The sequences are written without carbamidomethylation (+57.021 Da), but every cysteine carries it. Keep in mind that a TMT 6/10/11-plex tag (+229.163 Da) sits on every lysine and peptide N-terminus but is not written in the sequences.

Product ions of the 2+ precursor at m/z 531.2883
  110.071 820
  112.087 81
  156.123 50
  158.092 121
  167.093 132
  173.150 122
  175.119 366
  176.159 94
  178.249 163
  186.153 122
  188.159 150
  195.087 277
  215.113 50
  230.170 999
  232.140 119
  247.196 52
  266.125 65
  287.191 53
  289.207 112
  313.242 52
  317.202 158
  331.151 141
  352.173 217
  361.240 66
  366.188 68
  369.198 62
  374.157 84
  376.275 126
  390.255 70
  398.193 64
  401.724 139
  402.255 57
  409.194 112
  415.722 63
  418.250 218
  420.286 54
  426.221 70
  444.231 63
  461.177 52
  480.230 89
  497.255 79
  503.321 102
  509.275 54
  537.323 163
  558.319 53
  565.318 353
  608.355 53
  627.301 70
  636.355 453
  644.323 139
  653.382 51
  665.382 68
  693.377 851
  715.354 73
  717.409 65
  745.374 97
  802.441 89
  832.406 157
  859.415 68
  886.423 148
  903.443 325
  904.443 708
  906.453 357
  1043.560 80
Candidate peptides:
1) STFAGHGR - 0.99
Calculated mass: 1060.5617 Da; Explained intensity: 62%; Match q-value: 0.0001; Stretches of unproven order: none
Interpreted peaks:
ion	m/z
imm H	110.07
imm R-NH3	112.09
y1-NH3+	158.09
int GH-CO	167.09
y1+	175.12
int GH	195.09
y2-NH3+	215.11
intact tag	230.17
y2+	232.14
int AGH	266.13
a1+	289.21
b1+	317.20
y3-NH3+	352.17
y3+	369.20
a2+	390.26
y4-NH3+	409.19
b6++	415.72
b2+	418.25
y4+	426.22
b7++	444.23
y5-NH3+	480.23
y5+	497.26
a3+	537.32
b3+	565.32
y6-NH3+	627.30
b4+	636.36
y6+	644.32
a5+	665.38
b5+	693.38
y7+	745.37

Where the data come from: Sample: Homo sapiens. Conditions of this sample: material: secretome (cell culture supernatant). Peptides were generated by digestion with trypsin. Spectra were acquired on Q Exactive.